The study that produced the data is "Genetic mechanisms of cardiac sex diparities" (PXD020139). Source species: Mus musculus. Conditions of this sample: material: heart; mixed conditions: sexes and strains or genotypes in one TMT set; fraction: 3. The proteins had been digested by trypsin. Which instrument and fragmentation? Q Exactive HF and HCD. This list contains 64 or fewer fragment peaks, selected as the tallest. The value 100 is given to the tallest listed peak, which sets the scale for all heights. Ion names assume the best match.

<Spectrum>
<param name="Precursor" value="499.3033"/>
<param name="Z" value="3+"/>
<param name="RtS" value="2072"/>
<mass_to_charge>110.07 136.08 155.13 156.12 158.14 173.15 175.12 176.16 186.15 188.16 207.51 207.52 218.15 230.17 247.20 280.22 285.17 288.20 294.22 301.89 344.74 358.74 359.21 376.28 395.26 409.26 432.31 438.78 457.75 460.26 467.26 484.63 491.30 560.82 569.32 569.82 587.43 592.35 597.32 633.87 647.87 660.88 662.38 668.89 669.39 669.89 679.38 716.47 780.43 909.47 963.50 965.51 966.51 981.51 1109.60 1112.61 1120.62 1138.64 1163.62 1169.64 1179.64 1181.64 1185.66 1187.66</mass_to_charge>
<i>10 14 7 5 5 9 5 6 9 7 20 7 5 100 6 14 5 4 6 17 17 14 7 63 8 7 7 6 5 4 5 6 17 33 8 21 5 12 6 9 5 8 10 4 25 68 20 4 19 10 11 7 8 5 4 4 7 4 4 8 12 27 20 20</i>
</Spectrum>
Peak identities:
  376.28 y1 +K(+229.16)
  491.30 y2 +D
  592.35 y3 +T
  679.38 y4 +S
  780.43 y5 +T
  909.47 y6 +E
  587.43 b1 +(+229.16)-K(+229.16)
  294.22 b1^2
  716.47 b2 +E
  358.74 b2^2
  409.26 b3^2 +T
  1120.62 b6 +STD
  560.82 b6^2
  230.17 intact tag
Best candidate: (+229.16)-K(+229.16)ETSTDK(+229.16)
Posterior probability: 0.99
Molecular formula: C56[13C]12H117N12[15N]3O21; Calculated mass: 1494.8862 Da; Bond coverage: 6 of 6; Source protein: Titin (Ttn, A2ASS6); Residues: 32158-32164; Taxon: Mus musculus